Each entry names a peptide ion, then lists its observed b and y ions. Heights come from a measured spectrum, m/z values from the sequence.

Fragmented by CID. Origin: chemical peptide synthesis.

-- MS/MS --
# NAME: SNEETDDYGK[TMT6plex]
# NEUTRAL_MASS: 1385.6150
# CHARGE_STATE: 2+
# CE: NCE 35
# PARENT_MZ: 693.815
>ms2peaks
202.082   2% = b2+,
331.125   6% = b3+,
376.276   16% = y1+,
433.297   100% = y2+,
460.167   10% = b4+,
528.756   2% = y7++,
561.215   7% = b5+,
593.277   9% = y8++,
596.361   35% = y3+,
650.299   4% = y9++,
676.242   39% = b6+,
711.387   19% = y4+,
791.269   17% = b7+,
826.414   24% = y5+,
927.462   30% = y6+,
954.332   34% = b8+,
1011.354   8% = b9+,
1056.505   11% = y7+,
1185.547   3% = y8+

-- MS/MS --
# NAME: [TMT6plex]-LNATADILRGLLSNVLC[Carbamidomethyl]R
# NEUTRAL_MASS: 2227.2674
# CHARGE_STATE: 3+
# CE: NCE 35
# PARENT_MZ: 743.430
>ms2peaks
335.150   1% = y2+,
343.254   5% = b1+,
431.234   2% = y7++,
448.234   2% = y3+,
457.297   4% = b2+,
528.334   4% = b3+,
547.302   2% = y4+,
594.338   2% = y10++,
599.361   16% = b9++,
627.872   2% = b10++,
629.382   4% = b4+,
650.880   3% = y11++,
661.345   5% = y5+,
684.414   7% = b11++,
700.419   5% = b5+,
707.422   100% = y12++,
748.377   8% = y6+,
764.935   2% = y13++,
784.472   3% = b13++,
815.446   74% = b6+,
841.494   12% = b14++,
850.977   2% = y15++,
861.461   8% = y7+,
886.496   6% = y16++,
891.028   22% = b15++,
928.530   8% = b7+,
943.517   23% = y17++,
947.570   19% = b16++,
974.545   3% = y8+,
1027.585   8% = b17++,
1031.567   17% = y9+,
1041.614   4% = b8+

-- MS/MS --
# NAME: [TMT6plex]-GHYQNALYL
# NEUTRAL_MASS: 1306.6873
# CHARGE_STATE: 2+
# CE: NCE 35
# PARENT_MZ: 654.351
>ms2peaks
295.165   7% = y2+,
358.190   2% = b4++,
408.249   1% = y3+,
415.211   13% = b5++,
424.251   2% = b2+,
450.730   100% = b6++,
507.272   62% = b7++,
587.314   2% = b3+,
588.804   84% = b8++,
715.372   4% = b4+,
829.415   2% = b5+,
900.453   6% = b6+,
1013.537   14% = b7+

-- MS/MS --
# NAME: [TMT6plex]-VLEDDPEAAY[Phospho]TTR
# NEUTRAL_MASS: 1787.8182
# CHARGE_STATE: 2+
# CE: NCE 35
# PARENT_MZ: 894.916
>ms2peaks
329.239   5% = b1+,
377.214   1% = y3+,
442.323   3% = b2+,
571.365   6% = b3+,
620.244   2% = y4+,
686.392   25% = b4+,
691.281   3% = y5+,
762.318   12% = y6+,
801.419   97% = b5+,
988.414   100% = y8+,
1027.515   7% = b7+,
1098.552   3% = b8+,
1103.441   14% = y9+,
1169.589   2% = b9+,
1218.467   3% = y10+,
1412.618   2% = b10+,
1460.594   4% = y12+

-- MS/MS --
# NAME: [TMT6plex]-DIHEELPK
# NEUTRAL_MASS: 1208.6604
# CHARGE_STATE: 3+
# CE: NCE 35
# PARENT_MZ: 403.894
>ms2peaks
147.113   4% = y1+,
244.166   7% = y2+,
298.174   16% = b3++,
308.171   9% = y5++,
345.197   68% = b1+,
357.250   5% = y3+,
362.695   12% = b4++,
376.701   19% = y6++,
427.216   35% = b5++,
433.243   100% = y7++,
458.281   13% = b2+,
483.758   50% = b6++,
486.292   8% = y4+,
532.285   11% = b7++,
595.340   4% = b3+,
615.335   20% = y5+,
752.394   1% = y6+

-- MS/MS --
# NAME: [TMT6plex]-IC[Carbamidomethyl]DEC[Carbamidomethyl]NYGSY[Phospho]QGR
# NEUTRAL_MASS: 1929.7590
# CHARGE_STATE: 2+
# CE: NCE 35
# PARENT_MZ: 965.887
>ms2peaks
343.254   14% = b1+,
360.199   2% = y3+,
374.145   1% = y6++,
503.285   6% = b2+,
592.713   2% = y9++,
603.229   5% = y4+,
618.312   100% = b3+,
690.261   7% = y5+,
747.282   49% = y6+,
794.763   4% = y12++,
907.385   55% = b5+,
910.345   21% = y7+,
1021.428   17% = b6+,
1024.388   8% = y8+,
1184.491   33% = b7+,
1241.513   8% = b8+,
1313.462   27% = y10+,
1328.545   9% = b9+,
1428.489   6% = y11+,
1571.574   15% = b10+,
1588.519   8% = y12+,
1699.633   3% = b11+,
1756.655   4% = b12+

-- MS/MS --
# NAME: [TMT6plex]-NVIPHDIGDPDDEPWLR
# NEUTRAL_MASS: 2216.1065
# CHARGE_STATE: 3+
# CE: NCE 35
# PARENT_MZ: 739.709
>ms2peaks
344.213   5% = b1+,
350.692   12% = y5++,
395.742   10% = b5++,
443.282   21% = b2+,
453.256   48% = b6++,
474.282   1% = y3+,
509.798   20% = b7++,
514.246   7% = y8++,
538.309   20% = b8++,
556.366   78% = b3+,
571.335   18% = y4+,
595.822   100% = b9++,
600.270   4% = y10++,
644.348   4% = b10++,
653.418   3% = b4+,
656.812   2% = y11++,
700.378   26% = y5+,
701.862   16% = b11++,
714.326   2% = y12++,
759.375   24% = b12++,
782.855   1% = y13++,
790.477   8% = b5+,
815.405   14% = y6+,
823.897   8% = b13++,
831.381   5% = y14++,
872.423   2% = b14++,
887.923   1% = y15++,
905.504   4% = b6+,
930.432   4% = y7+,
937.458   1% = y16++,
965.463   2% = b15++,
1018.588   1% = b7+,
1022.005   7% = b16++,
1027.484   92% = y8+,
1142.511   7% = y9+,
1190.637   4% = b9+,
1199.533   22% = y10+,
1312.617   7% = y11+,
1427.644   6% = y12+

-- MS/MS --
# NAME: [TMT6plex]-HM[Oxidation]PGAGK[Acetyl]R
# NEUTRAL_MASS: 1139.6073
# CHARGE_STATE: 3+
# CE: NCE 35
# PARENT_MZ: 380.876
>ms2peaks
175.119   3% = y1+,
184.118   7% = b1++,
201.627   2% = y3++,
257.636   48% = b2++,
306.162   5% = b3++,
314.182   100% = y6++,
334.673   35% = b4++,
345.224   5% = y2+,
367.229   52% = b1+,
370.192   43% = b5++,
387.700   5% = y7++,
398.702   3% = b6++,
402.246   19% = y3+,
473.283   20% = y4+,
483.755   6% = b7++,
514.265   34% = b2+,
530.305   14% = y5+,
627.357   43% = y6+